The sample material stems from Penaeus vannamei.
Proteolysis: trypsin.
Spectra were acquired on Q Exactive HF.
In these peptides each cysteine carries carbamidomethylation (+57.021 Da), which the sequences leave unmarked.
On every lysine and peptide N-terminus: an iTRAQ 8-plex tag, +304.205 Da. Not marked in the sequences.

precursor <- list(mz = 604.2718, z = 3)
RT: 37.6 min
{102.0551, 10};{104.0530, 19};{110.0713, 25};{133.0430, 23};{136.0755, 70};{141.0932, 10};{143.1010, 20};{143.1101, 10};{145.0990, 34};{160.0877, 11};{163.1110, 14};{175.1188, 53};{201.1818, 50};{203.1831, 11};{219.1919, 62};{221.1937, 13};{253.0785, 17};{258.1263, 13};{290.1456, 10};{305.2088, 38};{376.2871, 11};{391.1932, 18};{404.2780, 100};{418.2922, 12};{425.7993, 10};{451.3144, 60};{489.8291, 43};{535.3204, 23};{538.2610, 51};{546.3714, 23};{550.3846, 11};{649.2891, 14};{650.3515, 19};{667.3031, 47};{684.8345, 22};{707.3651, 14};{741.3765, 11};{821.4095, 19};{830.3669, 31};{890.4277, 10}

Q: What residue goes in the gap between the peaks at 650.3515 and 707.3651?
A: With a residue mass of 57.0215, glycine (G) matches the gap of 57.0136.

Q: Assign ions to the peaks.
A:
175.1188	y1
290.1456	y2
391.1932	y3
538.2610	y4
667.3031	y5
830.3669	y6
404.2780	b1
535.3204	b2
650.3515	b3
707.3651	b4
821.4095	b5
649.2891	y5-18
376.2871	a1
102.0551	imm E
104.0530	imm M
133.0430	imm C(cam)
136.0755	imm Y

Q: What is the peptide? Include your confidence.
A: VMDGNCYEFTDR - firm, 99%

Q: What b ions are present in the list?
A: b1, b2, b3, b4 and b5.